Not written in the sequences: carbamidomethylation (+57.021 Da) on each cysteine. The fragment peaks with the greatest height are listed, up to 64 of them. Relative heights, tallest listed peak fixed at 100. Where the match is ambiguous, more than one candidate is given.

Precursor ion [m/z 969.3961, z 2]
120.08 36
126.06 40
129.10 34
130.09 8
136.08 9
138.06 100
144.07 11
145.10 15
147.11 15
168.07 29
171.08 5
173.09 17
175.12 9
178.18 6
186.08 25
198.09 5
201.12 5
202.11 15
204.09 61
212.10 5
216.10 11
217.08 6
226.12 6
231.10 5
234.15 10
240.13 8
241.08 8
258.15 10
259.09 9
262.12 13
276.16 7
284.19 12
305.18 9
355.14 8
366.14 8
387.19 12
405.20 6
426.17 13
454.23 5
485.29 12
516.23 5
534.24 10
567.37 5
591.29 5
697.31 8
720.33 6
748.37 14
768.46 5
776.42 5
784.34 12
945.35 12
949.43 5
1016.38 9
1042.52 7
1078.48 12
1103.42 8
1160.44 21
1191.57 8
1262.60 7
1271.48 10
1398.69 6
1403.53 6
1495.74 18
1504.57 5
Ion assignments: -
Interpretation: not identified
Observed mass: 1936.778 Da

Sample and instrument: The study develops StrucGP, an algorithm for interpreting site-specific N-glycan structures on intact glycopeptides from tandem mass spectra. Intact glycopeptides from mouse brain, Drosophila cells and a mixture of four standard glycoproteins were analysed, using different combinations of desalting and enrichment columns and exoglycosidase digestions (sialidase, fucosidase, hexosaminidase, galactosidase) to validate the structure assignments. Sample details: organism: Mus musculus; material: brain; treatment: sialidase. Proteolysis was carried out with trypsin. Instrument: Orbitrap Fusion Lumos; fragmentation: HCD.